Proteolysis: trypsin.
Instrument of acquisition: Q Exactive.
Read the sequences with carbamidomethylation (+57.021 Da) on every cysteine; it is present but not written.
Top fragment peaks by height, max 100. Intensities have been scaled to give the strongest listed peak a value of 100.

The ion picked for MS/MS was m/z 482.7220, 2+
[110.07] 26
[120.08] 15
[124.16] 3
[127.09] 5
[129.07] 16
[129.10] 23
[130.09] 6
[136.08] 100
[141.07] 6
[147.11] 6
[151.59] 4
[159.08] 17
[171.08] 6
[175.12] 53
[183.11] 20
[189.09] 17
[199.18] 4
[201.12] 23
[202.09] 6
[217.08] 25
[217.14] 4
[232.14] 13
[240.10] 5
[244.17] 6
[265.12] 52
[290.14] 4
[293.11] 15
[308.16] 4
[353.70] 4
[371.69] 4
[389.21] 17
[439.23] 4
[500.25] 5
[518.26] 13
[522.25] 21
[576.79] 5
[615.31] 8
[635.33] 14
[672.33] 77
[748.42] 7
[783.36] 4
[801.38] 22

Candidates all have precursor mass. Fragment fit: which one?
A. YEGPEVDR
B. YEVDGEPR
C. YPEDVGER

YEGPEVDR, choice A.

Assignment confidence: firm, 99%
Peak identities: 136.08: imm(Y) | 175.12: y1 | 265.12: a2 | 290.14: y2 | 293.11: b2 | 308.16: y5^2+ | 389.21: y3 | 500.25: y4-H2O | 518.26: y4 | 615.31: y5 | 672.33: y6 | 783.36: y7-H2O | 801.38: y7